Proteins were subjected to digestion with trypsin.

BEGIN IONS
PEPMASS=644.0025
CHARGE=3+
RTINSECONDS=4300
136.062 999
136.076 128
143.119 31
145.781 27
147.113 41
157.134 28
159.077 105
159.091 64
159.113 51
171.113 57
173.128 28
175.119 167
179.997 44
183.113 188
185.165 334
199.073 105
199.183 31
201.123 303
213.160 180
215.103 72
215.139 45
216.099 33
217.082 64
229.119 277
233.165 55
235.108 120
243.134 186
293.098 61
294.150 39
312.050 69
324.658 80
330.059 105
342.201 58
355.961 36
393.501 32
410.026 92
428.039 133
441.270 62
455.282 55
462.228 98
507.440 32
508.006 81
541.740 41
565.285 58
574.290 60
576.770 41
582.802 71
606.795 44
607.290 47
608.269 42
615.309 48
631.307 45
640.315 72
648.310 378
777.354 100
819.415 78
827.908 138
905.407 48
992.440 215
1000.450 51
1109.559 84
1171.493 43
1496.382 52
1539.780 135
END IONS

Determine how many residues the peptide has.
17 residues long.

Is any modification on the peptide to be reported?
None to report.

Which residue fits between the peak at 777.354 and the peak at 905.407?
The two peaks differ by 128.053; this matches glutamine (Q), residue mass 128.059.

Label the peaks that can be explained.
159.091 is imm W, 175.119 is y1, 185.165 is a2, 213.160 is b2, 324.658 is y5 2+, 342.201 is internal VLE, 441.270 is internal VLEV, 455.282 is b4, 462.228 is y4, 648.310 is y5, 777.354 is y6, 905.407 is y7, 992.440 is y8

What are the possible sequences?
LVLEVVDAVSQEWSAER, very high, 99%

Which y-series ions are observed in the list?
y1, y4, y5, y6, y7 and y8.

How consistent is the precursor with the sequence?
Error in ppm: +0.7 (calculated m/z 644.0021).